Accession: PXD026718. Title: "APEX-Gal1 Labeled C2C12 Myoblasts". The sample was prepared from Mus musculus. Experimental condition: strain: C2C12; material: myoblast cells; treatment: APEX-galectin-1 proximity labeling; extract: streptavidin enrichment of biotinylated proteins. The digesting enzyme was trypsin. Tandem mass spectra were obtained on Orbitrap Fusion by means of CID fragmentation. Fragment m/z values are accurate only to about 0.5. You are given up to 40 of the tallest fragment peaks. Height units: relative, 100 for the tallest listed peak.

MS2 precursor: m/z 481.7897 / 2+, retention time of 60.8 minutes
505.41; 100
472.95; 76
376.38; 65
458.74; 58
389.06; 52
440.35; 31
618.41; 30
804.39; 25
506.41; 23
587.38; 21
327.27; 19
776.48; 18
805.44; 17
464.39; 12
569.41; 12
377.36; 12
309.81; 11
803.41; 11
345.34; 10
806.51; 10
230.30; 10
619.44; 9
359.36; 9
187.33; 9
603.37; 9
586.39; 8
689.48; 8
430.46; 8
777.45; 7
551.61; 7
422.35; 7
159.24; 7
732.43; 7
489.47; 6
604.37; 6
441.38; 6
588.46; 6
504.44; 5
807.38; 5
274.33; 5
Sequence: SVSALEK(+229.16), 98%
Precursor error: +0.2 ppm; Matched intensity: 71%; Measured neutral mass: 961.565 Da
What each peak is:
* 376.38 = y1 +K(+229.16)
* 505.41 = y2 +E
* 618.41 = y3 +L
* 689.48 = y4 +A
* 776.48 = y5 +S
* 389.06 = y5++
* 187.33 = b2 +SV
* 274.33 = b3 +S
* 345.34 = b4 +A
* 587.38 = b6 +LE
* 359.36 = y1-NH3
* 327.27 = b4-H2O
* 440.35 = b5-H2O
* 569.41 = b6-H2O
* 159.24 = a2
* 472.95 = parent-H2O++
* 377.36 = y1 13C
* 441.38 = b5-H2O 13C
* 506.41 = y2 13C
* 588.46 = b6 13C
* 619.44 = y3 13C
* 777.45 = y5 13C